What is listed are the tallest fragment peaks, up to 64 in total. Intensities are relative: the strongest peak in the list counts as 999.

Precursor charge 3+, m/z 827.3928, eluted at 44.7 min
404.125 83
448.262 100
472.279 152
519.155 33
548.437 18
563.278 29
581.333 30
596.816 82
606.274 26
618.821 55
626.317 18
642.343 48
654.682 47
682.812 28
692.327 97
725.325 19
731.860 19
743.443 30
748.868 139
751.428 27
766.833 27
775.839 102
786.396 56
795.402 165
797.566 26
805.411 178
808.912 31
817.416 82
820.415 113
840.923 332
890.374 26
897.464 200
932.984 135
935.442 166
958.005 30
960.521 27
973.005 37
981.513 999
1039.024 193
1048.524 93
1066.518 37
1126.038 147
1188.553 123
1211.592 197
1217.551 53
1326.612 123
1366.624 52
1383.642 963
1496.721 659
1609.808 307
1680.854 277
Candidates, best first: {"NDC(+71.04)DPALALLGDYIDKEDSSVR": "probable, 90%"}
Formula: C104H166N28O40S | Mass error: +1.2 ppm | Intensity explained: 79% | Cleavages seen: 16 of 21 | Protein's organism: Arabidopsis thaliana | Neutral mass: 2479.157 Da | Residues whose order the peaks leave open: N1-D2, D18-R22
Assigned peaks:
404.125 83 b3
448.262 100 ?
472.279 152 ?
519.155 33 b4
548.437 18 ?
563.278 29 y5
581.333 30 ?
596.816 82 ?
606.274 26 ?
618.821 55 ?
626.317 18 ?
642.343 48 ?
654.682 47 ?
682.812 28 ?
692.327 97 y6
725.325 19 ?
731.860 19 ?
743.443 30 ?
748.868 139 y13^2
751.428 27 ?
766.833 27 ?
775.839 102 ?
786.396 56 ?
795.402 165 ?
797.566 26 ?
805.411 178 y14^2
808.912 31 ?
817.416 82 ?
820.415 113 y7
840.923 332 y15^2
890.374 26 ?
897.464 200 y16^2
932.984 135 y17^2
935.442 166 y8
958.005 30 ?
960.521 27 ?
973.005 37 y18-NH3^2
981.513 999 y18^2
1039.024 193 y19^2
1048.524 93 y9
1066.518 37 ?
1126.038 147 y20^2
1188.553 123 ?
1211.592 197 y10
1217.551 53 ?
1326.612 123 y11
1366.624 52 y12-NH3
1383.642 963 y12
1496.721 659 y13
1609.808 307 y14
1680.854 277 y15

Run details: Material from Arabidopsis thaliana was analysed. Conditions of this sample: material: rosette leaf, StrepTactin affinity eluate. The proteins were cleaved with trypsin. Source instrument: Q Exactive.